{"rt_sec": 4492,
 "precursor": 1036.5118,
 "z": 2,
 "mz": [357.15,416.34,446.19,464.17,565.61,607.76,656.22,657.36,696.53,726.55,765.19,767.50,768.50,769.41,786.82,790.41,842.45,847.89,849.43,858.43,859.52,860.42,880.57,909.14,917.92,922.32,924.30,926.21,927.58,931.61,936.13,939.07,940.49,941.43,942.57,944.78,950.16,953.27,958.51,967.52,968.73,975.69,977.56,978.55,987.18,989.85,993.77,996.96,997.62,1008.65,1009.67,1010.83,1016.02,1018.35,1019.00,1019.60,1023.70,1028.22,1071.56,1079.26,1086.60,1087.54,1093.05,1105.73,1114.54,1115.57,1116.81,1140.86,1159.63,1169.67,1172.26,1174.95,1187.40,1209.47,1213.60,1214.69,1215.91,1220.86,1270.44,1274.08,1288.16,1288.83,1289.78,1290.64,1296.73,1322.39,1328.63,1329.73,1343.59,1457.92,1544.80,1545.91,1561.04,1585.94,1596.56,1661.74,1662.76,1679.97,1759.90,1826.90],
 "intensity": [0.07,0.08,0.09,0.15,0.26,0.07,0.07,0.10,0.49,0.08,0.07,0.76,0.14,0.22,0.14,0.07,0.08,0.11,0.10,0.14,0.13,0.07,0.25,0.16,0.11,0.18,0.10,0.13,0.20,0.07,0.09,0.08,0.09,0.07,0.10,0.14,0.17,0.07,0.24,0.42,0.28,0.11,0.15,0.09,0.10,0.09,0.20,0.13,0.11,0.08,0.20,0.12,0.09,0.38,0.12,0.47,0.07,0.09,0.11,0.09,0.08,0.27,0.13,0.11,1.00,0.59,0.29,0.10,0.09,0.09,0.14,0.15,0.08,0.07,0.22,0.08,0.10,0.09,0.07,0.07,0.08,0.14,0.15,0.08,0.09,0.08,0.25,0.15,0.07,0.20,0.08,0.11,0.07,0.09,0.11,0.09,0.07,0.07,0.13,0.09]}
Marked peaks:
464.17,y4
565.61,y5 +T
696.53,y6 +M
767.50,y7 +A
880.57,y8 +L
967.52,y9 +S
1114.54,y10 +F
1213.60,y11 +V
607.76,y11++
1328.63,y12 +D
1457.92,y13 +E
1544.80,y14 +S
1759.90,y16 +TN
944.78,y17++ +Q
958.51,b9
1105.73,b10 +F
1679.97,b16
1826.90,b17 +F
726.55,b7-H2O
842.45,b8-NH3
940.49,b9-H2O
1087.54,b10-H2O
1661.74,b16-H2O
768.50,y7 isotope
1115.57,y10 isotope
1214.69,y11 isotope
1329.73,y12 isotope
Top candidate: LAQTNSEDVFSLAMTAFAR
ID confidence: 0.99
Competing matches: -
Mods: none
Calculated monoisotopic mass: 2071.0044 Da
Share of listed intensity explained: 43%
Bonds covered: 15 of 18
Order not fixed by the main ion series: L1-A2, T4-N5, A18-R19

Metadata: The protease used was trypsin. Peptide fragmentation: CID. Fragment tolerance: 0.5 m/z.